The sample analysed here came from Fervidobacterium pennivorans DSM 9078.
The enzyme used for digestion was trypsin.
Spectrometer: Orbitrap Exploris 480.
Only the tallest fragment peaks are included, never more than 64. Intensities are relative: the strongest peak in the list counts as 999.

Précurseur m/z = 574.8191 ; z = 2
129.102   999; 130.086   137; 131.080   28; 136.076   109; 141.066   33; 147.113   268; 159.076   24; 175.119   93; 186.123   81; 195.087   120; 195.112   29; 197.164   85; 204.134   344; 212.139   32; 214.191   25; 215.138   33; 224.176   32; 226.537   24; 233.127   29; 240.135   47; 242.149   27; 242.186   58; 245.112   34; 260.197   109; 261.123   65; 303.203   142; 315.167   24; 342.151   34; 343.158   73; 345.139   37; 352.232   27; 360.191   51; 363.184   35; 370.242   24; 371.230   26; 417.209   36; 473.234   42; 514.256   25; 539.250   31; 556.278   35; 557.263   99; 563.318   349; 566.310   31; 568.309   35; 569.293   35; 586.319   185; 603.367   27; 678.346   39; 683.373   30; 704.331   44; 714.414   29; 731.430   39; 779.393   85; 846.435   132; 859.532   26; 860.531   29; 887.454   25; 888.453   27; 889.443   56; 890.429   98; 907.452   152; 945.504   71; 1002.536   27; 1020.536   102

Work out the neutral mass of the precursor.
1147.624 Da, the result of (m/z minus 1.00728) times 2.

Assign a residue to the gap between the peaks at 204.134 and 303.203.
gap=99.069; residue=valine (V); residue mass=99.068

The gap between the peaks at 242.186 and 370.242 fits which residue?
The distance between the peaks is 128.056, which fits the residue mass of glutamine (Q), 128.059.

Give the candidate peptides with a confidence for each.
KIQTDPYVGK
Estimated confidence: 0.99
Runners-up: nothing close

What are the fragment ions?
129.102 -> y1-18; 130.086 -> y1-17; 136.076 -> immonium Y; 147.113 -> y1; 186.123 -> y2-18; 204.134 -> y2; 214.191 -> a2; 224.176 -> b2-18; 233.127 -> PY-28 internal; 242.149 -> IQ internal; 242.186 -> b2; 261.123 -> PY internal; 303.203 -> y3; 345.139 -> QTD internal; 352.232 -> b3-18; 360.191 -> PYV internal; 370.242 -> b3; 563.318 -> y5; 566.310 -> parent-17^2; 568.309 -> b5-18; 569.293 -> b5-17; 586.319 -> b5; 678.346 -> y6; 683.373 -> b6; 779.393 -> y7; 846.435 -> b7; 889.443 -> y8-18; 890.429 -> y8-17; 907.452 -> y8; 945.504 -> b8; 1020.536 -> y9

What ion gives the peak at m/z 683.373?
The peak at m/z 683.373 is b6: the first 6 residues (KIQTDP), charge 1+.

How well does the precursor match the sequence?
The theoretical value, m/z 574.8191, yields a relative error of -0.1 ppm.